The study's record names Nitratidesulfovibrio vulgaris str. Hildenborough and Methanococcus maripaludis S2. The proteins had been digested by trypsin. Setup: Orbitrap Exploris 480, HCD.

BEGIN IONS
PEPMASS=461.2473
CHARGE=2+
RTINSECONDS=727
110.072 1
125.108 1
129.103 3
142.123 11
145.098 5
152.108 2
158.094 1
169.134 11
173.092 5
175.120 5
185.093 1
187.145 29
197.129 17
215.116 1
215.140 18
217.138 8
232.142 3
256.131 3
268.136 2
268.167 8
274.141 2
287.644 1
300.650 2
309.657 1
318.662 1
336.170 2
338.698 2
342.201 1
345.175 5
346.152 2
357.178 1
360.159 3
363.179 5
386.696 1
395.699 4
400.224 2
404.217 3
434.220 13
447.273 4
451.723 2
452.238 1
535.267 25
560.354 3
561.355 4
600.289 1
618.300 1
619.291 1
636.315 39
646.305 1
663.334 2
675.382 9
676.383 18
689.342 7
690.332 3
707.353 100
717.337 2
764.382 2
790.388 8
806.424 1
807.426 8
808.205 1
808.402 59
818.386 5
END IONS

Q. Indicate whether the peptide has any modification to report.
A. No, there is none to report.

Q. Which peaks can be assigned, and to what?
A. 175.120 is y1+ +R; 232.142 is y2+ +G; 363.179 is y3+ +M; 434.220 is y4+ +A; 535.267 is y5+ +T; 268.136 is y5++; 636.315 is y6+ +T; 318.662 is y6++; 707.353 is y7+ +A; 808.402 is y8+ +T; 215.140 is b2+ +IT; 158.094 is y1-NH3+; 215.116 is y2-NH3+; 346.152 is y3-NH3+; 618.300 is y6-H2O+; 619.291 is y6-NH3+; 309.657 is y6-H2O++; 689.342 is y7-H2O+; 690.332 is y7-NH3+; 345.175 is y7-H2O++; 790.388 is y8-H2O+; 395.699 is y8-H2O++; 197.129 is b2-H2O+; 268.167 is b3-H2O+; 187.145 is a2+; 452.238 is p-H2O++; 145.098 is internal TA-CO; 173.092 is internal TA; 256.131 is internal TAT-H2O; 274.141 is internal TAT

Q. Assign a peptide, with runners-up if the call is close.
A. ITATTAMGR, near certain
Another precursor seems to contribute: LMDISGKR (2+), giving 360.159 is b3+; 560.354 is y5+; 675.382 is y6+; 806.424 is y7+